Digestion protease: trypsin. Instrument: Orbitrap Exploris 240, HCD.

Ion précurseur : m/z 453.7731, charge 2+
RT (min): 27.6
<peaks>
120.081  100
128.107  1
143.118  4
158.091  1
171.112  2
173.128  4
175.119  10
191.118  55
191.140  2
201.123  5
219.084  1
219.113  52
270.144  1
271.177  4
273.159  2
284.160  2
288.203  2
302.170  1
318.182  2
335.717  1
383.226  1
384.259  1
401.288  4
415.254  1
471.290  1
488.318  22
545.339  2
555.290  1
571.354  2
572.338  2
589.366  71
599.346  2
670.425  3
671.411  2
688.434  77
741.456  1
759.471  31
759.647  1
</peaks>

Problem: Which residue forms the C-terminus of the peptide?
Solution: R (arginine).

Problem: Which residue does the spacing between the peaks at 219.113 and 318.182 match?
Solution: Measured gap 99.069 versus residue mass 99.068: a match to valine (V).

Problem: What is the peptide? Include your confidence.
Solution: FAVTSLLR
Match probability: 99%

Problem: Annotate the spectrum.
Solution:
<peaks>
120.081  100 immonium F
128.107  1 ?
143.118  4 internal AV-CO
158.091  1 y1-NH3
171.112  2 internal AV
173.128  4 internal VT-CO
175.119  10 y1
191.118  55 a2
191.140  2 ?
201.123  5 internal VT
219.084  1 ?
219.113  52 b2
270.144  1 ?
271.177  4 y2-NH3
273.159  2 ?
284.160  2 internal TSL-H2O
288.203  2 y2
302.170  1 internal TSL
318.182  2 b3
335.717  1 y6-H2O++
383.226  1 ?
384.259  1 y3-NH3
401.288  4 y3
415.254  1 internal TSLL
471.290  1 y4-NH3
488.318  22 y4
545.339  2 ?
555.290  1 ?
571.354  2 y5-H2O
572.338  2 y5-NH3
589.366  71 y5
599.346  2 ?
670.425  3 y6-H2O
671.411  2 y6-NH3
688.434  77 y6
741.456  1 y7-H2O
759.471  31 y7
759.647  1 ?
</peaks>

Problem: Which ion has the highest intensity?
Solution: m/z 120.081 represents immonium F, namely the immonium ion of phenylalanine.

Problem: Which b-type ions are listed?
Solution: b2 and b3.